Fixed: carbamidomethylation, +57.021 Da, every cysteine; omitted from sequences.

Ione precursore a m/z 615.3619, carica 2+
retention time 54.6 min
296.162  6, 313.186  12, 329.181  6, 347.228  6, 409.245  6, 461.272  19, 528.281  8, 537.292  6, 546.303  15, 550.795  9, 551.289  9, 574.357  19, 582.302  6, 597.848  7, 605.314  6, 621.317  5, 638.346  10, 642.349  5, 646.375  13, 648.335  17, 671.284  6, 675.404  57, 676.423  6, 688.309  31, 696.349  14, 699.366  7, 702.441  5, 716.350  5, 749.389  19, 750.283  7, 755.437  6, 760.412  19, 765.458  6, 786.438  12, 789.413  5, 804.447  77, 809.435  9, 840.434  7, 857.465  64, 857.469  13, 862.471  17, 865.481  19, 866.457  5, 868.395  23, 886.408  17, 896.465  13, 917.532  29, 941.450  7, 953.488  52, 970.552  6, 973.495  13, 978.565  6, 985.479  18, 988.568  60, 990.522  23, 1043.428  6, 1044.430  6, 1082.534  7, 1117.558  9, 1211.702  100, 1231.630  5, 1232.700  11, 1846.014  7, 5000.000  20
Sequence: QLALETINLSK
Match probability: 0.99
Could also be: none in contention
Mods: none
Share of listed intensity explained: 34%
Bond coverage: 7 of 10
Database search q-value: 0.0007
Measured neutral mass: 1228.709 Da
Order not shown by the fragments: Q1-L2, L9-K11
Fragment annotation: {"y7": 804.447, "y9": 988.568, "y6": 675.404, "y8": 917.532, "y4": 461.272, "y5": 574.357, "b8-H2O": 865.481, "b3": 313.186, "y7-H2O": 786.438, "b6-H2O": 638.346, "y9-H2O": 970.552, "b9-H2O": 978.565, "b4-NH3": 409.245, "b3-NH3": 296.162, "internal TIN": 329.181, "y3": 347.228, "b8-NH3": 866.457}

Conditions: organism=Adineta vaga. The sample: material: whole animal soluble protein extract. The enzyme used for digestion was trypsin. MS used: timsTOF Pro.